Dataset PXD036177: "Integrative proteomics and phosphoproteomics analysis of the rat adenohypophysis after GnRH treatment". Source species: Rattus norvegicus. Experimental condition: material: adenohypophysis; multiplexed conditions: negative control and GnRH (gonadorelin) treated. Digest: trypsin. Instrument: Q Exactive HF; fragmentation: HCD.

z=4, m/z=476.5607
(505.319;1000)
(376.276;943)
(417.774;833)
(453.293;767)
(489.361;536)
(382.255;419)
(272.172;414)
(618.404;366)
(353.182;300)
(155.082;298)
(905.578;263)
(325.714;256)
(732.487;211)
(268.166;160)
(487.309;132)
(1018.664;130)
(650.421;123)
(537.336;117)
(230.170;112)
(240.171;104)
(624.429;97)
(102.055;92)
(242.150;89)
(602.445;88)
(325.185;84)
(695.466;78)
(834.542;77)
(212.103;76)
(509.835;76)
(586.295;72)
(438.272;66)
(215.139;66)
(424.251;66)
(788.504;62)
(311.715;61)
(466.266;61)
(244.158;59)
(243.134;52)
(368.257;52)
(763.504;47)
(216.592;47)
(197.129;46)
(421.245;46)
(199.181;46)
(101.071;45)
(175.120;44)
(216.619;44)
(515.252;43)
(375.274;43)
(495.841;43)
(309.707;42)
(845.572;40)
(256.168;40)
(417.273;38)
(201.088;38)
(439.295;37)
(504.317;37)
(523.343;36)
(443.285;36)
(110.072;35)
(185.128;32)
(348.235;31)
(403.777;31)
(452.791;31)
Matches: {"[+229.1629]-GHLLLAAIPGLLEK[+229.1629]": 0.99}
Elemental formula: C84[13C]8H157N19[15N]2O21
Share of listed intensity explained: 68%
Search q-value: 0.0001
Order not fixed by the main ion series: G1-H2, G10-L11
Peak identities: y1 at 376.276; y2 at 505.319; y3 at 618.404; y3(2+) at 309.707; y5 at 788.504; y6(2+) at 443.285; b2 at 424.251; b3 at 537.336; b4 at 650.421; b4(2+) at 325.714; b5 at 763.504; b5(2+) at 382.255; b6 at 834.542; b6(2+) at 417.774; b7 at 905.578; b7(2+) at 453.293; b8 at 1018.664; b8(2+) at 509.835; y2-18 at 487.309; y2-18(2+) at 244.158; internal PG at 155.082; internal LA at 185.128; internal LE-28 at 215.139; internal LE at 243.134; internal LAA at 256.168; internal IPG at 268.166; imm E at 102.055; imm H at 110.072; tag ion at 230.170